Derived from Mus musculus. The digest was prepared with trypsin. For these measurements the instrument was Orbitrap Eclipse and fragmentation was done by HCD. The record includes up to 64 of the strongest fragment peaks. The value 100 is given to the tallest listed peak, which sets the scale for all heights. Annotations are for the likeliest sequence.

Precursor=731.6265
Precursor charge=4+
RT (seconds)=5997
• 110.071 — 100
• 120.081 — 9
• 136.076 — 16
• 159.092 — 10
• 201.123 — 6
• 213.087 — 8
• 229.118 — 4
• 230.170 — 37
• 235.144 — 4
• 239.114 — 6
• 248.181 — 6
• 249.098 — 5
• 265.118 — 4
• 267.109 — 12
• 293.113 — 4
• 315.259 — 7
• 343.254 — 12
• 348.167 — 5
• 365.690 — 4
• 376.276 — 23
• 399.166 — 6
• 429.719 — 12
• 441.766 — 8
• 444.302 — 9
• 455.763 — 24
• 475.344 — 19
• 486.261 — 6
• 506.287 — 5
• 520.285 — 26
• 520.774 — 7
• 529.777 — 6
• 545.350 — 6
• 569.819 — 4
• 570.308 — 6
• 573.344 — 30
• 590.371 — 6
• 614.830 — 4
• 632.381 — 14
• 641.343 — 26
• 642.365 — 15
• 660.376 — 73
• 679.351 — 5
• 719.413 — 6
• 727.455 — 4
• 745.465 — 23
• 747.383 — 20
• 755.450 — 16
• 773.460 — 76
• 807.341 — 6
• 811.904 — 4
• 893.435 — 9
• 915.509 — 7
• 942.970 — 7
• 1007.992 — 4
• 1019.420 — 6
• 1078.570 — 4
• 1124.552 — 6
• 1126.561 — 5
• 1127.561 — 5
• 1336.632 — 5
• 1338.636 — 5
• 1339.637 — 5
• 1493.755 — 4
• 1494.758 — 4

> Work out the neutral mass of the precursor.
It is 2922.477 Da, since (m/z − 1.00728) × 4 gives that value.

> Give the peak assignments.
y1 = 376.276 | y2 = 475.344 | y3 = 590.371 | y4 = 719.413 | y8^2+ = 641.343 | y10 = 1493.755 | y10^2+ = 747.383 | y11^2+ = 811.904 | y12^2+ = 893.435 | y13^2+ = 942.970 | b1 = 343.254 | b2 = 444.302 | b3 = 573.344 | b4 = 660.376 | b5 = 773.460 | b6^2+ = 455.763 | b7^2+ = 520.285 | b8^2+ = 569.819 | y6-NH3 = 915.509 | y7-NH3 = 1078.570 | b4-H2O = 642.365 | b5-H2O = 755.450 | a1 = 315.259 | a3 = 545.350 | a4 = 632.381 | a5 = 745.465 | internal SL = 201.123 | internal PD = 213.087 | internal EV = 229.118 | internal HE-CO = 239.114 | internal HE-H2O = 249.098 | internal YE-CO = 265.118 | internal HE = 267.109 | internal YE = 293.113 | internal PDW = 399.166 | immonium H = 110.071 | immonium Y = 136.076 | immonium W = 159.092 | tag ion = 230.170 | y10 isotope = 1494.758

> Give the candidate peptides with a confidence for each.
[TMT6plex]-LTESLHEVYEPDWYGREDVK[TMT6plex] (confidence 0.99)

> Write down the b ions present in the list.
b1, b2, b3, b4, b5, b6, b7 and b8.

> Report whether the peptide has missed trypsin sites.
1 in total, after R16.

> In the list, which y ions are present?
y1, y2, y3, y4, y8, y10, y11, y12 and y13.

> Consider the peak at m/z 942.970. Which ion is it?
That peak, m/z 942.970, is y13^2+: the last 13 residues (VYEPDWYGREDVK), charge 2+.